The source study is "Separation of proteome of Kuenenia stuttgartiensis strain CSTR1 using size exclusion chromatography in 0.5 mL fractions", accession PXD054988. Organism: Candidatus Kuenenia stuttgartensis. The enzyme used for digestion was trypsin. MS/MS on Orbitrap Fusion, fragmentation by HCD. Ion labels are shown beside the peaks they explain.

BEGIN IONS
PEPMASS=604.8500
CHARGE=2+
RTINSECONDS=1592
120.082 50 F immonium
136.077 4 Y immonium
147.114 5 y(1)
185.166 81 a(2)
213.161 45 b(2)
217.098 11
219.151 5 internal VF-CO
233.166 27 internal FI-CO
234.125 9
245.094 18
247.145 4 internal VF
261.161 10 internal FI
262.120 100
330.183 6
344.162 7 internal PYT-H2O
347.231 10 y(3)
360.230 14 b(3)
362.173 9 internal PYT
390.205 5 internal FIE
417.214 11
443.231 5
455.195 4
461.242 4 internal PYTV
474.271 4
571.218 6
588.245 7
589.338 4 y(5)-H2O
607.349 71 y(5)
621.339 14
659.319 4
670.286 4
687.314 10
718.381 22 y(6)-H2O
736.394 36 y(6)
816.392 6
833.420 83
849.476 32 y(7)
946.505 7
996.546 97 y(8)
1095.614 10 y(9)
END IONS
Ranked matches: {"IVFIEPYTVK": "secure, 99%"}
PTMs: none; Elemental formula: C60H93N11O15; Monoisotopic mass: 1207.6853 Da; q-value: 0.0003; From protein: Transcription elongation factor GreA (greA, Q1PYP5)